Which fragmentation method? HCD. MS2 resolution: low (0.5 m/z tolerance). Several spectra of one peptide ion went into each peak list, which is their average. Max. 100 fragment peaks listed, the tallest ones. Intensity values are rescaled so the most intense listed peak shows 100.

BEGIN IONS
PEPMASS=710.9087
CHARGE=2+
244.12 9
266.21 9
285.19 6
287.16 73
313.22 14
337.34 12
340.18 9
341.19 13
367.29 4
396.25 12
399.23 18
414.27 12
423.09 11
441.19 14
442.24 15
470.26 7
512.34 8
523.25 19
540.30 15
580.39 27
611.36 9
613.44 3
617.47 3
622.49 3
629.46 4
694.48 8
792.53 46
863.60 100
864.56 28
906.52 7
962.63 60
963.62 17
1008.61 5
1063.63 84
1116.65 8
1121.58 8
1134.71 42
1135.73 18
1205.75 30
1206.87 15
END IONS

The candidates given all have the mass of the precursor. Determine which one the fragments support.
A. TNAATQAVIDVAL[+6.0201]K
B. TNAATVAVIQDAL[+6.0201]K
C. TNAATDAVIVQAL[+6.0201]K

The peptide is TNAATVAVIQDAL[+6.0201]K (B).

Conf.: very strong
Assigned peaks:
266.21,y2
337.34,y3
580.39,y5
792.53,y7
863.60,y8
962.63,y9
1063.63,y10
1134.71,y11
1205.75,y12
287.16,b3
629.46,b7
1116.65,y11-18
340.18,b4-18
341.19,b4-17
441.19,b5-18
442.24,b5-17
540.30,b6-18
611.36,b7-18
864.56,y8 iso1
963.62,y9 iso1
1135.73,y11 iso1
1206.87,y12 iso1